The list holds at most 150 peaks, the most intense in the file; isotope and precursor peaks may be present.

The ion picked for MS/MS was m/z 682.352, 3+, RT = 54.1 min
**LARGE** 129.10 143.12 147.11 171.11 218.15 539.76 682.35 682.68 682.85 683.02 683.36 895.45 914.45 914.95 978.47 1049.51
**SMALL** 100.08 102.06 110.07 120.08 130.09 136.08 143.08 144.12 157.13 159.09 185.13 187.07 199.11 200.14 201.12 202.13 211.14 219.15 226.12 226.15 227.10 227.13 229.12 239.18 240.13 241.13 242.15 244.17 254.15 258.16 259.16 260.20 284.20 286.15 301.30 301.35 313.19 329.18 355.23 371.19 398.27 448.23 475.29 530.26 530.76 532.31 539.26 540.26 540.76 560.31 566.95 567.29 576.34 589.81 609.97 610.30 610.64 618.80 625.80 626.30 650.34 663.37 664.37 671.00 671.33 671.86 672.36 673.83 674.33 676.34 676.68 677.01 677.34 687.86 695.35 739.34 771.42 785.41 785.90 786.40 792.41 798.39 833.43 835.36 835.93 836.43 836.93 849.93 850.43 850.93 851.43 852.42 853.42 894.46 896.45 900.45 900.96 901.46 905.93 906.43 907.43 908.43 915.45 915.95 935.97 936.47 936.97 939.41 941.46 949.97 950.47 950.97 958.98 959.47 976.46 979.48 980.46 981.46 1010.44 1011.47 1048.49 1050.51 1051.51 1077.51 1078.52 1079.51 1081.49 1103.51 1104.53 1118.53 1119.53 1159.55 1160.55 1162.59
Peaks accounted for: y1 +K at 147.11, y2 +A at 218.15, y10++ at 610.30, b2 +AI at 185.13, b10++ at 560.31, b14++ at 785.41, b15++ +E at 849.93, b16++ +E at 914.45, b17++ +A at 949.97, y1-H2O at 129.10, y1-NH3 at 130.09, y2-H2O at 200.14, y2-NH3 at 201.12, y3-H2O at 329.18, b16-NH3++ at 905.93, b17-NH3++ at 941.46, a2 at 157.13, precursor-NH3+++ at 676.68, precursor+++ at 682.35, RGFS internal at 448.23, Imm-E at 102.06, Imm-H at 110.07, Imm-F at 120.08, y2 13C at 219.15, precursor-NH3+++ 13C at 677.01, precursor-NH3+++ 13C2 at 677.34, precursor+++ 13C at 682.68, precursor+++ 13C2 at 683.02, precursor+++ 13C3 at 683.36, b14++ 13C at 785.90, b15++ 13C at 850.43, b15++ 13C2 at 850.93, b15++ 13C3 at 851.43, b16-NH3++ 13C at 906.43, b16++ 13C at 914.95, b16++ 13C2 at 915.45, b16++ 13C3 at 915.95, b17++ 13C at 950.47, b17++ 13C2 at 950.97
Peptide call: AIRGFSPPHRICSFEEAK (90%)
Chemical formula: C91H141N27O25S | Calculated mass: 2044.0313 Da | Intensity explained: 44% | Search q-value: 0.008 | Source protein: Serine/threonine-protein phosphatase 2B catalytic subunit beta isoform (Ppp3cb, P48453) | Location: 467-484 | Protein's organism: Mus musculus | Order not shown by the fragments: A1-I2, R3-P8, H9-R10, I11-F14

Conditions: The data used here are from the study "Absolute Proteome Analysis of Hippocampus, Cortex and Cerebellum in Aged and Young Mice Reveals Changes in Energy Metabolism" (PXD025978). Source species: Mus musculus. Sample details: strain: C57BL/10J; extract: SDS lysate, MED FASP LysC and trypsin digest. Digest: trypsin. The measurements used Q Exactive HF as the mass spectrometer and HCD for fragmentation.